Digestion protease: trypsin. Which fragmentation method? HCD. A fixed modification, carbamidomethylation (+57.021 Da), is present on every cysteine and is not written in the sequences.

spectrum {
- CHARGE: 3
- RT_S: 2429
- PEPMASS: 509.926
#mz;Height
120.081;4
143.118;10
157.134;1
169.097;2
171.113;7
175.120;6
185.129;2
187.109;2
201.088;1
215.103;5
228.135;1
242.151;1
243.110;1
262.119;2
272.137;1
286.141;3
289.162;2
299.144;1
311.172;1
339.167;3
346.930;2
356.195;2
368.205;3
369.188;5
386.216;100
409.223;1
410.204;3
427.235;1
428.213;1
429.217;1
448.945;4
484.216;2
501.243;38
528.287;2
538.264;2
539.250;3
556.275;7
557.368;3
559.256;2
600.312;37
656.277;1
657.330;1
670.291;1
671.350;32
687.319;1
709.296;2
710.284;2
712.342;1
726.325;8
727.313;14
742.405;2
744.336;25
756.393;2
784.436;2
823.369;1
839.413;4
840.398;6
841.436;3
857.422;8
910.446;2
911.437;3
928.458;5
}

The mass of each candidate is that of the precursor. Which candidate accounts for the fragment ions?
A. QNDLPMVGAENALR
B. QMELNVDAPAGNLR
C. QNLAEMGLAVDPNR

C, that is, QNLAEMGLAVDPNR.

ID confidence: high
Interpreted peaks:
143.118  int GL-CO
157.134  int LA-CO
171.113  int GL
175.120  y(1)+
185.129  int LA
187.109  int VD-CO
201.088  int AE
215.103  int VD
228.135  int NL
242.151  int GLA
243.110  b(2)+
272.137  y(2)-NH3+
286.141  int AVD
289.162  y(2)+
339.167  b(3)-NH3+
356.195  b(3)+
368.205  y(3)-H2O+
369.188  y(3)-NH3+
386.216  y(3)+
409.223  b(4)-H2O+
410.204  b(4)-NH3+
427.235  b(4)+
428.213  int NLAE
484.216  y(4)-NH3+
501.243  y(4)+
538.264  b(5)-H2O+
539.250  b(5)-NH3+
556.275  b(5)+
600.312  y(5)+
670.291  b(6)-NH3+
671.350  y(6)+
687.319  b(6)+
726.325  b(7)-H2O+
727.313  b(7)-NH3+
744.336  b(7)+
784.436  y(7)+
839.413  b(8)-H2O+
840.398  b(8)-NH3+
857.422  b(8)+
910.446  b(9)-H2O+
911.437  b(9)-NH3+
928.458  b(9)+